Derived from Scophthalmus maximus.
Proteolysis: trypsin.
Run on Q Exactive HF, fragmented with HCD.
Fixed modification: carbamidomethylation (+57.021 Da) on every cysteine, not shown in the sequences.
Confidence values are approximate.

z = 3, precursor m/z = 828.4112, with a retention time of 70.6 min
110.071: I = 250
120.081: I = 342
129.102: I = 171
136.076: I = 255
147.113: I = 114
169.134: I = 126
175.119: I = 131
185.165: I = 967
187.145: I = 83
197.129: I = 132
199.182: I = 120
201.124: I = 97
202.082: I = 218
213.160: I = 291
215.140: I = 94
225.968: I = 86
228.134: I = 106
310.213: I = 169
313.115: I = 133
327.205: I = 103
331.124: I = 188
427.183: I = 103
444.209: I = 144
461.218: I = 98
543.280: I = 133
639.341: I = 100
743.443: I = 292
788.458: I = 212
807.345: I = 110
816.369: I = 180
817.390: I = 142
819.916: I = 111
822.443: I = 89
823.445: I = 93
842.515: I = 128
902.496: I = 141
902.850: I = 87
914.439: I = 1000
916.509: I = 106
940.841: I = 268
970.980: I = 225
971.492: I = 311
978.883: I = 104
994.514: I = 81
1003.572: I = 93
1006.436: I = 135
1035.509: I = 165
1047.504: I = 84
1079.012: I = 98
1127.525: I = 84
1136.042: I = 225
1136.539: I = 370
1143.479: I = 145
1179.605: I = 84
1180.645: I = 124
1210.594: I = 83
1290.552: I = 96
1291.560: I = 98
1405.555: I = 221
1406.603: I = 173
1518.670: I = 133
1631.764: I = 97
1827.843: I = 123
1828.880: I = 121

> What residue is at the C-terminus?
That is lysine (K).

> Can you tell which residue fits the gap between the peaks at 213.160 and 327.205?
The interval measures 114.045 and matches asparagine (N), residue mass 114.043.

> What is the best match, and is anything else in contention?
VINSELPVLIDFHAQWCGPCK (firm, 99%)

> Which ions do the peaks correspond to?
* 147.113 = y1
* 461.218 = y4
* 1006.436 = y8
* 1143.479 = y9
* 1290.552 = y10
* 1405.555 = y11
* 1518.670 = y12
* 1631.764 = y13
* 816.369 = y13 2+
* 1827.843 = y15
* 914.439 = y15 2+
* 970.980 = y16 2+
* 1035.509 = y17 2+
* 1079.012 = y18 2+
* 1136.042 = y19 2+
* 213.160 = b2
* 327.205 = b3
* 543.280 = b5
* 129.102 = y1-H2O
* 1127.525 = y19-NH3 2+
* 639.341 = b6-NH3
* 185.165 = a2
* 169.134 = internal PV-CO
* 197.129 = internal PV
* 202.082 = internal NS
* 228.134 = internal IN
* 310.213 = internal LPV
* 313.115 = internal NSE-H2O
* 331.124 = internal NSE
* 444.209 = internal INSE
* 110.071 = imm H
* 120.081 = imm F
* 1136.539 = y19 2+ isotope
* 1291.560 = y10 isotope

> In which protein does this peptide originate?
Thioredoxin, mitochondrial (F2P81_014638, A0A6A4SJM4), residues 229 to 249 (not unique: other genes encoding it, 2).

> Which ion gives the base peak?
The ion observed at m/z 914.439 is y15 2+. It represents the last 15 residues (PVLIDFHAQWCGPCK), charge 2+.

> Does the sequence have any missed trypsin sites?
It has none.